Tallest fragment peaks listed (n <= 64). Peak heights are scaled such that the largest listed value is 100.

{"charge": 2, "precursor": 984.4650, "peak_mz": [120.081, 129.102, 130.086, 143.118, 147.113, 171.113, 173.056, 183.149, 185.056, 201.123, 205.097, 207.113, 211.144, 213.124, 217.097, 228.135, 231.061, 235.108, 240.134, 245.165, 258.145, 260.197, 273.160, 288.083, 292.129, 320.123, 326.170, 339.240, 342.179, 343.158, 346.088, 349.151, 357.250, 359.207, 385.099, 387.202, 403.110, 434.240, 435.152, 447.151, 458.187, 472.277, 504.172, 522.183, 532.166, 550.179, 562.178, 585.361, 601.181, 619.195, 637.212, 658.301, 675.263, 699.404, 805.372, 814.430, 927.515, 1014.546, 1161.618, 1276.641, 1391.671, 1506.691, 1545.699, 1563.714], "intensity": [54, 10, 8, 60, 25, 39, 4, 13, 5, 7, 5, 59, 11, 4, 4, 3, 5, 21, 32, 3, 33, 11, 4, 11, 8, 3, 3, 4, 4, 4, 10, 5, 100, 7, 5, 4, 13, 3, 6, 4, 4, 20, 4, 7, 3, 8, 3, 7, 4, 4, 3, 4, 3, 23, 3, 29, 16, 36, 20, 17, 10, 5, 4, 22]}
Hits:
#1 GISFGN(+0.98)DDFSIDNLDPLK - 0.99
Molecular formula: C87H130N20O32
Calculated mass: 1966.9160 Da
Mass error: -0.3 ppm
Share of listed intensity explained: 90%
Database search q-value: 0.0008
Order taken from the database: G1-I2
Matched peaks: 120.081 (Imm-F), 129.102 (y1-H2O), 130.086 (y1-NH3), 143.118 (a2), 147.113 (y1), 171.113 (b2), 173.056 (int GN(+0.98)), 183.149 (int PL-CO), 201.123 (int IS), 205.097 (int FG), 207.113 (int SF-CO), 211.144 (int PL), 217.097 (int SF-H2O), 228.135 (int NL), 231.061 (int N(+0.98)D), 235.108 (int SF), 240.134 (b3-H2O), 258.145 (b3), 260.197 (y2), 288.083 (int GN(+0.98)D), 292.129 (int SFG), 320.123 (int FGN(+0.98)), 326.170 (int LDP), 339.240 (y3-H2O), 343.158 (int IDN), 346.088 (int N(+0.98)DD), 357.250 (y3), 387.202 (b4-H2O), 403.110 (int GN(+0.98)DD), 435.152 (int FGN(+0.98)D), 458.187 (int DNLD), 472.277 (y4), 585.361 (y5), 675.263 (b7-NH3), 699.404 (y6), 814.430 (y7), 927.515 (y8), 1014.546 (y9), 1161.618 (y10), 1276.641 (y11), 1391.671 (y12), 1506.691 (y13), 1545.699 (y14-H2O), 1563.714 (y14)

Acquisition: Species listed for the study: Spodoptera frugiperda and Trichoplusia ni. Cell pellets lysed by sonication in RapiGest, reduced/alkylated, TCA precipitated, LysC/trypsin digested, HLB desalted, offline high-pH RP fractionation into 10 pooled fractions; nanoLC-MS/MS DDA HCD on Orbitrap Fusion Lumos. Protein digestion was performed with trypsin. Processing: isotope clusters collapsed and converted to charge 1; other peaks left as measured.